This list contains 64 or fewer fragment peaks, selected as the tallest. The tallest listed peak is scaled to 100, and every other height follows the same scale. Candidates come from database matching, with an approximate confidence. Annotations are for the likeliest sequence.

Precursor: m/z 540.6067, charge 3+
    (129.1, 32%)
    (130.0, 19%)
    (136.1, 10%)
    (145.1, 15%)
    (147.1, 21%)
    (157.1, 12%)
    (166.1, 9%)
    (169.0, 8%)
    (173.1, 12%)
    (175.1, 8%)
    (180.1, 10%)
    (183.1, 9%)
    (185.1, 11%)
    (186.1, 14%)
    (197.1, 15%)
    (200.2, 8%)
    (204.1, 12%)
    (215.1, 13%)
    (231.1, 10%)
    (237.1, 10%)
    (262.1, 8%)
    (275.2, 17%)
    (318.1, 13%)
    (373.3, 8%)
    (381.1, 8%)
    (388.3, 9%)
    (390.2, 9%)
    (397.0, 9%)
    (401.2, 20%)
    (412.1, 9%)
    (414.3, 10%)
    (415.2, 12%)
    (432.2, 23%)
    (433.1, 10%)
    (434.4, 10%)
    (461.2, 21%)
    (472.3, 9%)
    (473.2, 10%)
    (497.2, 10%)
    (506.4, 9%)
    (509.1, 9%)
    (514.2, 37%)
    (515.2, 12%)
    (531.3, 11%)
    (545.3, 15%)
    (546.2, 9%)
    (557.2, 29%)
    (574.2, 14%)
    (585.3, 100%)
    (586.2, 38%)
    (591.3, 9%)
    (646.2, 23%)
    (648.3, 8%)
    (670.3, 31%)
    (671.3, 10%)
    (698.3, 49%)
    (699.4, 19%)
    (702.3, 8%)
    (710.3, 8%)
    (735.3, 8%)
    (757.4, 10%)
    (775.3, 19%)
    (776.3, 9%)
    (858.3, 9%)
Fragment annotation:
- 147.1: y1 +K
- 204.1: y2 +G
- 318.1: y3 +N
- 432.2: y4 +N
- 545.3: y5 +I
- 646.2: y6 +T
- 775.3: y7 +E
- 388.3: y7 2+
- 401.2: b3 +RDE
- 514.2: b4 +I
- 585.3: b5 +A
- 698.3: b6 +I
- 186.1: y2-H2O
- 497.2: b4-NH3
- 373.3: a3
- 670.3: a6
- 129.1: a1 or y1-H2O
- 515.2: b4 13C
- 586.2: b5 13C
- 699.4: b6 13C
- 776.3: y7 13C
Peptide call: RDEIAIM(+15.99)ETINNGK (99%)
Elemental formula: C66H114N20O25S; Theoretical neutral mass: 1618.7985 Da; Error: -0.1 ppm; Share of listed intensity explained: 52%; Bonds covered: 11 of 13; Protein match: 4-trimethylaminobutyraldehyde dehydrogenase (Aldh9a1, Q9JLJ3); Position in protein: 88-101; Taxon: Rattus norvegicus; Observed mass: 1618.798 Da; Residues whose order the peaks leave open: R1-E3

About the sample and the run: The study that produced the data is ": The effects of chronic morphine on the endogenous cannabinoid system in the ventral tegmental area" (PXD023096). Source organism: Rattus norvegicus. The sample: strain: Sprague Dawley; material: ventral tegmental area tissue; extract: RIPA lysate, SDS-PAGE in-gel trypsin digest. The instrument used was Orbitrap Fusion Lumos. The fragment scans are low resolution (about ±0.5 m/z).